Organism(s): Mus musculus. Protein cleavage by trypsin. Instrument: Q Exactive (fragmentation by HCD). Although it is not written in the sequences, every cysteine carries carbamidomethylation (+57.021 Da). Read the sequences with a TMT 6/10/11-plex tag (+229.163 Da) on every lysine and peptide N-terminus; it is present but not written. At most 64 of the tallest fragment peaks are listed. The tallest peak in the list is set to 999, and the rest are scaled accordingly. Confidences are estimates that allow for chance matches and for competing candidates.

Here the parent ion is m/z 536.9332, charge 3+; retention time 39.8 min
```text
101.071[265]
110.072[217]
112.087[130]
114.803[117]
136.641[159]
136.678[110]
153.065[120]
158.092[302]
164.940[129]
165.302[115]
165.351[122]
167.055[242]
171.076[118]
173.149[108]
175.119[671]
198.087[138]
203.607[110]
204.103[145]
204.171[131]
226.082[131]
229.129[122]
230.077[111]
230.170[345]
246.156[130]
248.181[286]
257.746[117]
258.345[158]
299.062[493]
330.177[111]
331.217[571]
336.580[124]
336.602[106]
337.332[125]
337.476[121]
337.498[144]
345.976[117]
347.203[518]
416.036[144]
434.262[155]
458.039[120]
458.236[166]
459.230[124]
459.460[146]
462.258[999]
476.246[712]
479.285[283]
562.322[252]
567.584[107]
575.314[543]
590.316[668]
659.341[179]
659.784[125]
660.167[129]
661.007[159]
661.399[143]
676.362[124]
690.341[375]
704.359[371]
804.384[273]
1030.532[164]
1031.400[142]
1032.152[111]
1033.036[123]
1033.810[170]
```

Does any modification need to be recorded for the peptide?
Nope.

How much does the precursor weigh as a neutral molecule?
1607.778 Da, where the mass equals 3 times (m/z − 1.00728).

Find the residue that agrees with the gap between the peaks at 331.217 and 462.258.
The gap is 131.041, which matches methionine (M), residue mass 131.040.

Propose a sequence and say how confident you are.
- TMQNTNDVETAR, probability 0.99

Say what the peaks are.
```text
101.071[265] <imm. Q>
110.072[217] <unknown>
112.087[130] <imm. R-NH3>
114.803[117] <unknown>
136.641[159] <unknown>
136.678[110] <unknown>
153.065[120] <unknown>
158.092[302] <y1-NH3>
164.940[129] <unknown>
165.302[115] <unknown>
165.351[122] <unknown>
167.055[242] <unknown>
171.076[118] <unknown>
173.149[108] <unknown>
175.119[671] <y1>
198.087[138] <unknown>
203.607[110] <unknown>
204.103[145] <unknown>
204.171[131] <unknown>
226.082[131] <unknown>
229.129[122] <y2-NH3>
230.077[111] <ND internal>
230.170[345] <tag ion>
246.156[130] <y2>
248.181[286] <unknown>
257.746[117] <unknown>
258.345[158] <unknown>
299.062[493] <unknown>
330.177[111] <y3-NH3>
331.217[571] <b1>
336.580[124] <unknown>
336.602[106] <unknown>
337.332[125] <unknown>
337.476[121] <unknown>
337.498[144] <unknown>
345.976[117] <unknown>
347.203[518] <y3>
416.036[144] <unknown>
434.262[155] <a2>
458.039[120] <unknown>
458.236[166] <y4-H2O>
459.230[124] <unknown>
459.460[146] <unknown>
462.258[999] <b2>
476.246[712] <y4>
479.285[283] <unknown>
562.322[252] <a3>
567.584[107] <unknown>
575.314[543] <y5>
590.316[668] <b3>
659.341[179] <unknown>
659.784[125] <unknown>
660.167[129] <unknown>
661.007[159] <unknown>
661.399[143] <unknown>
676.362[124] <a4>
690.341[375] <y6>
704.359[371] <b4>
804.384[273] <y7>
1030.532[164] <unknown>
1031.400[142] <unknown>
1032.152[111] <unknown>
1033.036[123] <unknown>
1033.810[170] <unknown>
```